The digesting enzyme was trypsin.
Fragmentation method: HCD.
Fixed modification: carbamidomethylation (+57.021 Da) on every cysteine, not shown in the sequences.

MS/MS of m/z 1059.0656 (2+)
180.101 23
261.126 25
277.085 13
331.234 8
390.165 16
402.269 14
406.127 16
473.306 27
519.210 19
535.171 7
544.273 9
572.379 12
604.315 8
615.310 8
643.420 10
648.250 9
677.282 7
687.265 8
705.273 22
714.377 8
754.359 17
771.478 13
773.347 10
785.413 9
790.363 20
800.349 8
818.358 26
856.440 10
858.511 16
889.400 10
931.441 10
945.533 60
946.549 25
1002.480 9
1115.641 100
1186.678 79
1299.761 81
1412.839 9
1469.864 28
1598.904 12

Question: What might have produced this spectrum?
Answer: LM(ox)EEEGILAGISSGAAVAAALK
Probability: 99%

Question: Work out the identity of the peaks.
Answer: y13 1115.641; y15 1299.761; y14 1186.678; y11 945.533; y17 1469.864; y5 473.306; b7 818.358; b2 261.126; b6 705.273; a7 790.363; b4 519.210; b7-CH4SO 754.359; b3 390.165; int(M(ox)EE) 406.127; y10 858.511; y4 402.269; y9 771.478; int(M(ox)E) 277.085; y6 572.379; y18 1598.904; b8 931.441; b5 648.250; y16 1412.839; b9 1002.480; b7-H2O 800.349; b6-H2O 687.265; y3 331.234; int(M(ox)EEE) 535.171; a6 677.282

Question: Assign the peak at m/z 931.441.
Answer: The signal at m/z 931.441 corresponds to b8, namely the first 8 residues (LMEEEGIL), charge 1+.